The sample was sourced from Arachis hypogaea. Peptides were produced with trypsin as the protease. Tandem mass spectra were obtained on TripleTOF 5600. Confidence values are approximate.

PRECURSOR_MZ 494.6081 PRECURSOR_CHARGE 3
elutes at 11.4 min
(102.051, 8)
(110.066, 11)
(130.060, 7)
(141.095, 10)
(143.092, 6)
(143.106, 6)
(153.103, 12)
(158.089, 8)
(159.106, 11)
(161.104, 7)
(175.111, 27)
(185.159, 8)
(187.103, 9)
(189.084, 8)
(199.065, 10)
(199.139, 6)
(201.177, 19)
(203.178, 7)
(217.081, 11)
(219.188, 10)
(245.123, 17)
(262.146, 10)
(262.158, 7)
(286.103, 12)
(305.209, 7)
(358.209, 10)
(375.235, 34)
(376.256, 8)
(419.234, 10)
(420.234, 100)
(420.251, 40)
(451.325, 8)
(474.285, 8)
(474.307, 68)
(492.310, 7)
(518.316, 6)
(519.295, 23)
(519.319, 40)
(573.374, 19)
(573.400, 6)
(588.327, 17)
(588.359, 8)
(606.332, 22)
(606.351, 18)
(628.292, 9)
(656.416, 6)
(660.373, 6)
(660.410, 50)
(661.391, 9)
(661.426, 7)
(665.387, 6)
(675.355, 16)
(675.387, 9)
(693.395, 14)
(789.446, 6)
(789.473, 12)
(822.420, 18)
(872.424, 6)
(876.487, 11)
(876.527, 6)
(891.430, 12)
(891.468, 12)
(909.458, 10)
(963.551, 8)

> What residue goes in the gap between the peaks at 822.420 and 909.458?
Observed 87.038, residue mass 87.032, matched to serine (S).

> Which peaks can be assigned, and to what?
262.146 → y2 +SR
375.235 → y3 +I
474.307 → y4 +V
573.374 → y5 +V
660.410 → y6 +S
789.446 → y7 +E
876.487 → y8 +S
420.234 → b1 +[iTRAQ8plex]-D
606.332 → b3 +VS
822.420 → b5 +SE
909.458 → b6 +S
245.123 → y2-NH3
358.209 → y3-NH3
588.327 → b3-H2O
675.355 → b4-H2O
891.430 → b6-H2O
217.081 → int(SE)

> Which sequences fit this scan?
[iTRAQ8plex]-DVSSESVVISR
Assignment confidence: firm, 99%
Lower-ranked matches: none

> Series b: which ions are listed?
b1, b3, b5 and b6.

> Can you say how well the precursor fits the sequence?
Taking 494.6086 as the calculated m/z, the error equals -1.0 ppm.

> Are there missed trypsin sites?
None.

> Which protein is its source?
proline--tRNA ligase (Ahy_B07g086985, A0A444YAZ4), residues 418 to 428 (other genes whose proteins hold it: 1).